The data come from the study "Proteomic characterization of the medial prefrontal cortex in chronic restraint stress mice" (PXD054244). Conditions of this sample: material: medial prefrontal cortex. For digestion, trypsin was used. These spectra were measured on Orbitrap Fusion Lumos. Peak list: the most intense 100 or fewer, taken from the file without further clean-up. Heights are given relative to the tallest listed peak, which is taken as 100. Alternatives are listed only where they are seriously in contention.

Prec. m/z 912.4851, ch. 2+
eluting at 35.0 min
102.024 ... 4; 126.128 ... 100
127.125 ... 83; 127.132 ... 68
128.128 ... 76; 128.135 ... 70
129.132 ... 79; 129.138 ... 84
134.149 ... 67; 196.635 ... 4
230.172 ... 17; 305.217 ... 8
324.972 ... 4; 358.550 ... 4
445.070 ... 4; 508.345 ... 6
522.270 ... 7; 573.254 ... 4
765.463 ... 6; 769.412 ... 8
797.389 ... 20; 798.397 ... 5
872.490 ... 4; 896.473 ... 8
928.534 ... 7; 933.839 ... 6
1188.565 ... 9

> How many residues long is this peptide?
The peptide is 10 residues long.

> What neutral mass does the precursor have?
It comes to 1822.956 Da, via (m/z − 1.00728) × 2.

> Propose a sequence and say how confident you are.
[+304.2071]-GC[+57.0215]FQVYEQGK[+304.2071]
Assignment confidence: confident

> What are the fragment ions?
reporter ion (126.13), reporter ion (129.14), reporter ion (127.13), reporter ion (129.13), reporter ion (128.13), reporter ion (128.14), reporter ion (127.13), reporter ion (134.15), b4 (797.39), b7 (1188.57), b5 (896.47), tag ion (305.22), b2 (522.27), y2 (508.35), b4 isotope (798.40)

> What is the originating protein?
Activin receptor type-1 (Acvr1, P37172), residues 69 to 78.

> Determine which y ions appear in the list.
y2.

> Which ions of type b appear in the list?
b2, b4, b5 and b7.